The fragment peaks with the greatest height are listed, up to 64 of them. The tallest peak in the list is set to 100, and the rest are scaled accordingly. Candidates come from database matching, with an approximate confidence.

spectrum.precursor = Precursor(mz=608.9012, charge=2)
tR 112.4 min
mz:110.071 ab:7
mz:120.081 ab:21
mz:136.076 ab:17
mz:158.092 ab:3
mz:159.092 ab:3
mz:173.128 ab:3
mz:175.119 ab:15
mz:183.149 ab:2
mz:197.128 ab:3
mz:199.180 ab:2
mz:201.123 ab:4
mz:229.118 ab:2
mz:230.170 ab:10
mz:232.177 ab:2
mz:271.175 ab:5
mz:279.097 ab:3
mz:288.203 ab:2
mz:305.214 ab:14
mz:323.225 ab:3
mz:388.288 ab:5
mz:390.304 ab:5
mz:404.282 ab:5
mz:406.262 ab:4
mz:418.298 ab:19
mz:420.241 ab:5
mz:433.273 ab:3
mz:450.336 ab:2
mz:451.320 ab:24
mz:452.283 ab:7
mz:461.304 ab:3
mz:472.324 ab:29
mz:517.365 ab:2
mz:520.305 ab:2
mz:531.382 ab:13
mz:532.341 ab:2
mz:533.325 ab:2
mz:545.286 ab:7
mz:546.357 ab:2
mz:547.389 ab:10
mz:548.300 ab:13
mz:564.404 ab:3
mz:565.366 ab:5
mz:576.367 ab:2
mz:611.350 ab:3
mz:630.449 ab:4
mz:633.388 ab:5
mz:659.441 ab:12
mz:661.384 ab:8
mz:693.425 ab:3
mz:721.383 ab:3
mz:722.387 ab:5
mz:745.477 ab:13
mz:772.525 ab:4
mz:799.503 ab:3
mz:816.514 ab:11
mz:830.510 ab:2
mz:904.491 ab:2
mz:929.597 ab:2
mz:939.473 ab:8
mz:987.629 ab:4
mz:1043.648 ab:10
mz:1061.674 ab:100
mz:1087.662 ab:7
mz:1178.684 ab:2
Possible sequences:
- [TMTpro]-LLVDAILR (99%)
Modified residues: a TMTpro tag on the N-terminus | Molecular formula: C50[13C]7H102N12[15N]2O14 | Calculated monoisotopic mass: 1215.7875 Da | Error: +0.2 ppm | Matched intensity: 27% | Bonds covered: 7 of 7 | Protein match: Ufm1-specific protease 2 (Ufsp2, Q99K23) | Protein's organism: Mus musculus | Measured neutral mass: 1215.788 Da | Order not fixed by the main ion series: none
Matched peaks: y1-NH3 = 158.092, y1 = 175.119, y2-NH3 = 271.175, y2 = 288.203, whole tag = 305.214, a1 = 390.304, b1 = 418.298, y4 = 472.324, b2 = 531.382, b3 = 630.449, b4 = 745.477, y7 = 799.503, b5 = 816.514, b6 = 929.597

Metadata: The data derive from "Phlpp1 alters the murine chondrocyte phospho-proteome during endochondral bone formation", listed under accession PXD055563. The biological source of the sample is Mus musculus. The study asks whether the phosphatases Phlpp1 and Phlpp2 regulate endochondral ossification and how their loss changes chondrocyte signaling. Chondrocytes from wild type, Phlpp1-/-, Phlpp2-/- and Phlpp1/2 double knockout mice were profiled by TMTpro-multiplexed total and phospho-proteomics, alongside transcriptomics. Sample conditions: material: chondrocytes; extract: total protein (unenriched); fraction: 08. enzyme=trypsin. For these measurements the instrument was Orbitrap Fusion Lumos.